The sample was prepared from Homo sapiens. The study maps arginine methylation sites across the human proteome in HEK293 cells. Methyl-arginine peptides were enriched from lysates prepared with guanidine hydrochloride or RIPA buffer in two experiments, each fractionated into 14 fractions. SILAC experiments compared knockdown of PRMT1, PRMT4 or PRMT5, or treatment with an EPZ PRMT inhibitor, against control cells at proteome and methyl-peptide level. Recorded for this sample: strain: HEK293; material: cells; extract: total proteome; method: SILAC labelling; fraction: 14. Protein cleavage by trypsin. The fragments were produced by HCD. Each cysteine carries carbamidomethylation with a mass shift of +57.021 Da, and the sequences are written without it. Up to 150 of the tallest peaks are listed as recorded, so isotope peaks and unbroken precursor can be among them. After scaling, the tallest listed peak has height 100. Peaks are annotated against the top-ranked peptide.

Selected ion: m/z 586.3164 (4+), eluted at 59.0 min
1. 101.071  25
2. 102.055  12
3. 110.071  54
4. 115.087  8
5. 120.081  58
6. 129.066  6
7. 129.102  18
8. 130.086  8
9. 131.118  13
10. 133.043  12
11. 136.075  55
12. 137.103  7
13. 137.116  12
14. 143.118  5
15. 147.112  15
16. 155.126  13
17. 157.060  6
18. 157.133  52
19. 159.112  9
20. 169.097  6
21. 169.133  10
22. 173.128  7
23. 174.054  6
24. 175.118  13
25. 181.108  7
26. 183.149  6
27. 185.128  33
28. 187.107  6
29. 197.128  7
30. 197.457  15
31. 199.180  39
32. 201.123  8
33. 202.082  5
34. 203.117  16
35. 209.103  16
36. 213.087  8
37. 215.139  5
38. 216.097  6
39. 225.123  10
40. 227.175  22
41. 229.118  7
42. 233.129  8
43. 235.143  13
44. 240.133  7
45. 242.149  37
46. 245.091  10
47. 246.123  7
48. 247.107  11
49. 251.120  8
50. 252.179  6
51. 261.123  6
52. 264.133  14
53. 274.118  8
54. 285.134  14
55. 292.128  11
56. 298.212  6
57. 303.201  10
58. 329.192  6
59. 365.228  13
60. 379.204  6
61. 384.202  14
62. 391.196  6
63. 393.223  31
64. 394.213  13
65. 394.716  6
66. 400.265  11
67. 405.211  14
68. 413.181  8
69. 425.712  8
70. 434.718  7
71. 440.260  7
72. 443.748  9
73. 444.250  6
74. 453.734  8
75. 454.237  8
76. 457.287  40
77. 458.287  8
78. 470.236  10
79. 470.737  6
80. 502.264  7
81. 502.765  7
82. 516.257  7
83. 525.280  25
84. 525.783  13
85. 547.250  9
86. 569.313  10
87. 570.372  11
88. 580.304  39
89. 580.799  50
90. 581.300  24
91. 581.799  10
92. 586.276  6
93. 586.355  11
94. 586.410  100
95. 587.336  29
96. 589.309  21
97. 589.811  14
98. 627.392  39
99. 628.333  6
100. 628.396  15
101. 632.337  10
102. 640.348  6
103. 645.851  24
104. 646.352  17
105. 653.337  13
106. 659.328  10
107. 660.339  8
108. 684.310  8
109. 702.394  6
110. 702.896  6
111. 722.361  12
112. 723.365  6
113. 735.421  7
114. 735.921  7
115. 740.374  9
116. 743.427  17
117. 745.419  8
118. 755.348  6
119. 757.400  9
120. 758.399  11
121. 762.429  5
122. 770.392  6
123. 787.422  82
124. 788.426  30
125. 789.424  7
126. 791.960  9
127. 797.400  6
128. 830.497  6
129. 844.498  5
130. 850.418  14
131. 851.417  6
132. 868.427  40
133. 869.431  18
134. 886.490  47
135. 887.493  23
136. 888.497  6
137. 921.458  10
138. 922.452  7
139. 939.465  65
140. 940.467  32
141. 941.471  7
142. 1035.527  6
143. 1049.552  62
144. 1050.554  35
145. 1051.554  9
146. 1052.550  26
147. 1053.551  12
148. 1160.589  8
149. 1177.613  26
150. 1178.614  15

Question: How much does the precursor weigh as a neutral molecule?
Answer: The neutral mass is 2341.236 Da, from (m/z − 1.00728) × 4.

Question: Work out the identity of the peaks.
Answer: 787.422 is y7, 939.465 is b9, 1049.552 is y9, 136.075 is immonium Y, 110.071 is immonium H, 157.133 is a2, 580.799 is y10-NH3++, 886.490 is y8, 457.287 is y4, 868.427 is b8, 199.180 is LI-CO internal, 627.392 is y6, 242.149 is IQ internal, 1050.554 is y9 13C, 185.128 is b2, 940.467 is b9 13C, 393.223 is b4, 788.426 is y7 13C, 1177.613 is y10, 1052.550 is b10, 525.280 is y9++, 101.071 is immonium Q, 645.851 is y11++, 581.300 is y10-NH3++ 13C, 887.493 is y8 13C, 227.175 is LI internal, 589.309 is y10++, 129.102 is y1-H2O, 869.431 is b8 13C, 646.352 is y11++ 13C, 209.103 is AH internal, 147.112 is y1, 628.396 is y6 13C, 1178.614 is y10 13C, 264.133 is QY-CO internal, 589.811 is y10++ 13C, 850.418 is b8-H2O, 405.211 is IQY internal, 525.783 is y9++ 13C, 394.213 is y7++, 653.337 is b6, 365.228 is a4, 722.361 is b7-H2O, 133.043 is immonium C(cam), 1053.551 is b10 13C, 570.372 is y5, 292.128 is QY internal, 400.265 is y3, 581.799 is y10-NH3++ 13C2, 921.458 is b9-H2O, 470.236 is b9++, 740.374 is b7, 443.748 is y8++, 547.250 is PYSQA internal, 1051.554 is y9 13C2, 130.086 is y1-NH3, 425.712 is b8-H2O++, 233.129 is PY-CO internal, 458.287 is y4 13C, 1160.589 is y10-NH3, 440.260 is y4-NH3, 941.471 is b9 13C2, 789.424 is y7 13C2, 434.718 is b8++, 181.108 is AH-CO internal, 851.417 is b8-H2O 13C, 391.196 is QYV internal, 394.716 is y7++ 13C, 723.365 is b7-H2O 13C, 702.394 is y12++, 770.392 is y7-NH3, 1035.527 is b10-NH3, 702.896 is y12++ 13C, 298.212 is ALI internal, 216.097 is SQ internal, 888.497 is y8 13C2, 261.123 is PY internal, 470.737 is b9++ 13C, 444.250 is y8++ 13C

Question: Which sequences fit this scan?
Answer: AIAHPYSQALIQYVCGLGPRK - confident

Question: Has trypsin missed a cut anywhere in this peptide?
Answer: 1 (after R20).

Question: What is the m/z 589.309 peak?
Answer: m/z 589.309 is assigned as y10++, that is, the last 10 residues (QYVCGLGPRK), charge 2+.